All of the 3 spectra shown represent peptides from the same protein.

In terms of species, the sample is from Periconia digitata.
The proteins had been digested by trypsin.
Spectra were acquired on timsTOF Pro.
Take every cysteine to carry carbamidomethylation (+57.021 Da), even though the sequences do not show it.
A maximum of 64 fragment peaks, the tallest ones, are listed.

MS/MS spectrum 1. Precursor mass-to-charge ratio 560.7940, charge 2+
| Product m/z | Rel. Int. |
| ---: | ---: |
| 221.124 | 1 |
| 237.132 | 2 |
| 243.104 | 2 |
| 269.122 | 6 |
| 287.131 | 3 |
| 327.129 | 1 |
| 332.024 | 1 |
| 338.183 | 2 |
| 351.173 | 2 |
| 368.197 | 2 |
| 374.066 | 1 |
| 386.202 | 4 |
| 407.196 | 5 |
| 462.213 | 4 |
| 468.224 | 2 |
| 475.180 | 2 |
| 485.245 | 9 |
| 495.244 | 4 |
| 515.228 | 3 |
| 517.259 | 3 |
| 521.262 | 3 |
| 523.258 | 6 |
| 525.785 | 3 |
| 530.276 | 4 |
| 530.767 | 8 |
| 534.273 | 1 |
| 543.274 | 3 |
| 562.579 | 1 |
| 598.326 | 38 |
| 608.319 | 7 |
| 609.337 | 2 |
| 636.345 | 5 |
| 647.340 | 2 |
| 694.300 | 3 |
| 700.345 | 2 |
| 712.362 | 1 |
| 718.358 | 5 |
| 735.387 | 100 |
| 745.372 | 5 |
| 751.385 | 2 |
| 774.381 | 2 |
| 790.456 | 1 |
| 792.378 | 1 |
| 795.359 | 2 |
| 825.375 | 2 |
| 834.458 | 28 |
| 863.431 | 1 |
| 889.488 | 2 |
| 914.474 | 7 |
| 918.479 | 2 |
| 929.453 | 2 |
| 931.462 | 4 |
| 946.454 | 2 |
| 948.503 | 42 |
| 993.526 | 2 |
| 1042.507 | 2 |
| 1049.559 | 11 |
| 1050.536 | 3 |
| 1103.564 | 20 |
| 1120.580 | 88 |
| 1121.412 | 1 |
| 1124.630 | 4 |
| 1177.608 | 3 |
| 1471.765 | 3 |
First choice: ATNVHLFYR
Estimated probability: 0.99
Fragment annotation: int VH 237.132, b3-H2O 269.122, b3 287.131, y2 338.183, int NVH 351.173, y5^2+ 368.197, b4 386.202, y3-NH3 468.224, y3 485.245, b5 523.258, y4 598.326, b6 636.345, y5-NH3 718.358, y5 735.387, y6 834.458, a8 918.479, b8-NH3 929.453, y7-NH3 931.462, b8 946.454, y7 948.503, y8 1049.559, precursor 1120.580

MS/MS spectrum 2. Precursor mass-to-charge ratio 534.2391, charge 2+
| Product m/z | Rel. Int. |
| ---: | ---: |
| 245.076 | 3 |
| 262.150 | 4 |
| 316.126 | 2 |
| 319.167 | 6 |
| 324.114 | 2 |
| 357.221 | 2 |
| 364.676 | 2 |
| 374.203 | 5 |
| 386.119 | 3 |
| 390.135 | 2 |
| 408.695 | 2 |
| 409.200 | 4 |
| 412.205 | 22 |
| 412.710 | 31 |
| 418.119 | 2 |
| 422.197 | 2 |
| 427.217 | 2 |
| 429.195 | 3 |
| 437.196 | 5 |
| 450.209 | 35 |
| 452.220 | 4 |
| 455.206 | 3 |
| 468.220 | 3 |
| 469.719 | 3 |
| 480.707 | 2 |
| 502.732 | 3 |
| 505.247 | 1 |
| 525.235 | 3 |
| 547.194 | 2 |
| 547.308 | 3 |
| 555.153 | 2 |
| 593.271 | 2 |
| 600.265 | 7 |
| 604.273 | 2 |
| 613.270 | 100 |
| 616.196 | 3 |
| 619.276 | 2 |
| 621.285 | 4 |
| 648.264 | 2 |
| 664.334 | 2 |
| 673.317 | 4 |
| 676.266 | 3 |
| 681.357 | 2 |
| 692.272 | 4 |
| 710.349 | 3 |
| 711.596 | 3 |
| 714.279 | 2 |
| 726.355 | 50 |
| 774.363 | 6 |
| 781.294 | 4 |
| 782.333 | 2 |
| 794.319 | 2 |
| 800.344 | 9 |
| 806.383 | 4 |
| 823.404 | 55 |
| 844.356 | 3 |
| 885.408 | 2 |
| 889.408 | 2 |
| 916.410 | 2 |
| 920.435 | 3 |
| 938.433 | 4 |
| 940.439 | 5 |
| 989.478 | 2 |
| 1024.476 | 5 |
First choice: EDPLYMGSR
Estimated probability: 0.99
Fragment annotation: b2 245.076, y2 262.150, y3 319.167, b3-H2O 324.114, int PLY 374.203, y7^2+ 412.205, a4 427.217, b4-H2O 437.196, y4 450.209, b4 455.206, y8^2+ 469.719, precursor-H2O^2+ 525.235, b5-H2O 600.265, y5 613.270, y6 726.355, y7-NH3 806.383, y7 823.404, y8-H2O 920.435, y8 938.433

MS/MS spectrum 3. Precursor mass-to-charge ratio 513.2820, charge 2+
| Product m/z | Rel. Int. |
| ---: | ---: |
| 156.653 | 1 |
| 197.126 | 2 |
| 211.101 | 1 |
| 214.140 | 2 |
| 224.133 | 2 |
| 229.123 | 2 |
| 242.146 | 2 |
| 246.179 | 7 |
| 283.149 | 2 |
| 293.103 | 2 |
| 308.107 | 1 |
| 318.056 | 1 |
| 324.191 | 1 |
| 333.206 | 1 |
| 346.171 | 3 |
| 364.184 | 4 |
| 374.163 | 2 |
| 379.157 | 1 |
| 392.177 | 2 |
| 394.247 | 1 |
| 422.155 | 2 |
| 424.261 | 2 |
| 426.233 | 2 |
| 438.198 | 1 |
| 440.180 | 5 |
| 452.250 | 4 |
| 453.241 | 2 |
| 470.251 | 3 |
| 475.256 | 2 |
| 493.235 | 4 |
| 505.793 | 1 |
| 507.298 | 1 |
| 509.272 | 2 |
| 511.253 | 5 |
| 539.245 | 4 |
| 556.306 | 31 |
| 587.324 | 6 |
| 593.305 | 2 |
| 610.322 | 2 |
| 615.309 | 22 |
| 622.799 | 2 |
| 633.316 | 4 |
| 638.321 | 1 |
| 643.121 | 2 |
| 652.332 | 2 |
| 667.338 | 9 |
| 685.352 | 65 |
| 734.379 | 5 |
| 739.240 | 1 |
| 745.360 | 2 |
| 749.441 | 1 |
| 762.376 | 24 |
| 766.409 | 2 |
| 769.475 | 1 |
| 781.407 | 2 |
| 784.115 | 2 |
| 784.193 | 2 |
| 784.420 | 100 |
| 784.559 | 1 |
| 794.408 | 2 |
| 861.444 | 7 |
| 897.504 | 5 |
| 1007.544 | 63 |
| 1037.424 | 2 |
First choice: QIVEYFVK
Estimated probability: 0.99
Fragment annotation: b2-H2O 224.133, b2 242.146, y2 246.179, b3-NH3 324.191, int VEY 392.177, int EYF 440.180, b4-H2O 452.250, b4-NH3 453.241, b4 470.251, int VEYF 539.245, y4 556.306, b5-H2O 615.309, b5 633.316, y5-H2O 667.338, y5 685.352, b6-H2O 762.376, y6-H2O 766.409, y6 784.420, b7-H2O 861.444, y7 897.504

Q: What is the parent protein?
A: Malic enzyme (PDIGIT_LOCUS8353, A0A9W4UGG4).

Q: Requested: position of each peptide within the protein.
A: ATNVHLFYR (115-123), EDPLYMGSR (238-246), QIVEYFVK (343-350).

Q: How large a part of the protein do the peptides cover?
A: 4% (26 of 620 residues).